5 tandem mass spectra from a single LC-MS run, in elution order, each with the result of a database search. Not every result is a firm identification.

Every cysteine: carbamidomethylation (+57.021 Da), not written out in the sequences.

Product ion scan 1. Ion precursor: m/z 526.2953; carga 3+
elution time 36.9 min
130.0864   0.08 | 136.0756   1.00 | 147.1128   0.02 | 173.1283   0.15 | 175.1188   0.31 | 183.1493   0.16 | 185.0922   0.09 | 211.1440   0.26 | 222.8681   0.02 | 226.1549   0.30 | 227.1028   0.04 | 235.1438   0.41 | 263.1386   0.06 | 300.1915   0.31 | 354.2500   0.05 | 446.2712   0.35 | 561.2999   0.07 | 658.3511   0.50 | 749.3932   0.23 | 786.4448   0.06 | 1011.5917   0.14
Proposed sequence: none found

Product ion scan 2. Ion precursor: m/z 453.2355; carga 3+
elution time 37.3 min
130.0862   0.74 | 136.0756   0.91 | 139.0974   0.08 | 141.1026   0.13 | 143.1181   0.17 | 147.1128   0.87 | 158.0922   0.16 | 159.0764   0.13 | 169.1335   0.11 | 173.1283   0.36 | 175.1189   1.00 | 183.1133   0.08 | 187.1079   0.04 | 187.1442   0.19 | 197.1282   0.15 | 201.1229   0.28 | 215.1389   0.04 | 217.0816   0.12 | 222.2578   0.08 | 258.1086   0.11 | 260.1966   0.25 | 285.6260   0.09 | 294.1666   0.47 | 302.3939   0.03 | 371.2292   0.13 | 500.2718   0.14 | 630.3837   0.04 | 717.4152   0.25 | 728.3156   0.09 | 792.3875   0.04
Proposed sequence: RHM[Oxidation]EASLQELK
Estimated probability: 99%
Modifications: oxidation on M3; Calculated monoisotopic mass: 1356.6820 Da; Matched intensity: 56%; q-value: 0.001; Protein's organism: Homo sapiens; Stretches of unproven order: R1-H2, M3-E4, L7-E9
Ions assigned:
130.0862   0.74 y1-NH3 | 136.0756   0.91 unassigned | 139.0974   0.08 unassigned | 141.1026   0.13 unassigned | 143.1181   0.17 unassigned | 147.1128   0.87 y1 | 158.0922   0.16 unassigned | 159.0764   0.13 int AS | 169.1335   0.11 unassigned | 173.1283   0.36 int SL-CO | 175.1189   1.00 unassigned | 183.1133   0.08 int SL-H2O | 187.1079   0.04 unassigned | 187.1442   0.19 unassigned | 197.1282   0.15 unassigned | 201.1229   0.28 int SL | 215.1389   0.04 unassigned | 217.0816   0.12 unassigned | 222.2578   0.08 unassigned | 258.1086   0.11 int QE | 260.1966   0.25 y2 | 285.6260   0.09 b4²⁺ | 294.1666   0.47 b2 | 302.3939   0.03 unassigned | 371.2292   0.13 y3-H2O | 500.2718   0.14 y4-NH3 | 630.3837   0.04 y5 | 717.4152   0.25 y6 | 728.3156   0.09 b6 | 792.3875   0.04 unassigned

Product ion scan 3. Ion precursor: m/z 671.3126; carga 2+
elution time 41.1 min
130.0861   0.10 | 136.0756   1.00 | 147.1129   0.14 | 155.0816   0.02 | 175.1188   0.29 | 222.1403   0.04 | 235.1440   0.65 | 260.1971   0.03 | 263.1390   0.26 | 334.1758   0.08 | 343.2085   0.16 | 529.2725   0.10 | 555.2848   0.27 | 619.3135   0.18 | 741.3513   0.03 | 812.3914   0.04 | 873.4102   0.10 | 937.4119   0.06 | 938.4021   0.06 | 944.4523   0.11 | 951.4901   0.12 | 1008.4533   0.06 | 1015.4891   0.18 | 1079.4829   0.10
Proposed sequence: none found

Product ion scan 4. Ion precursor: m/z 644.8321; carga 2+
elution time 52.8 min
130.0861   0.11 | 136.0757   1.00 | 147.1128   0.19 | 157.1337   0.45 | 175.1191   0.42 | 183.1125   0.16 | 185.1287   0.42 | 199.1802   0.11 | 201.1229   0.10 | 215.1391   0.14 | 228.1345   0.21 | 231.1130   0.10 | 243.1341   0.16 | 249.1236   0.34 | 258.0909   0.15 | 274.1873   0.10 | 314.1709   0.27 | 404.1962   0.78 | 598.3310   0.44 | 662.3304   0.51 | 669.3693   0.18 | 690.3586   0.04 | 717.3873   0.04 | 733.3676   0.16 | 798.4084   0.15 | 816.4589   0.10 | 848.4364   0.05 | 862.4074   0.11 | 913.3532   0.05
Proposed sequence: no peptide assigned

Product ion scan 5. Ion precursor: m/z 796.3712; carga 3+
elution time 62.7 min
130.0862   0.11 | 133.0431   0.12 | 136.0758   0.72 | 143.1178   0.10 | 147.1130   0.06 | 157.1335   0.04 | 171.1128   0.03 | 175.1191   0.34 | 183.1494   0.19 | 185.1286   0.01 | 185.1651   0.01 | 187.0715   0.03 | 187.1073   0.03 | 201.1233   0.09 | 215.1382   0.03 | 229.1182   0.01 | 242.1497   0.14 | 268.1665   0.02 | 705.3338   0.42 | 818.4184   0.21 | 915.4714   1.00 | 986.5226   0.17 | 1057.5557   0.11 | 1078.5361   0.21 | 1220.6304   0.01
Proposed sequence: unidentified

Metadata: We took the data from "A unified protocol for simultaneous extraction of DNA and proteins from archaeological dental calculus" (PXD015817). Species: Homo sapiens. Conditions of this sample: material: archaeological dental calculus. Digested with trypsin. Mass spectrometer: Q Exactive.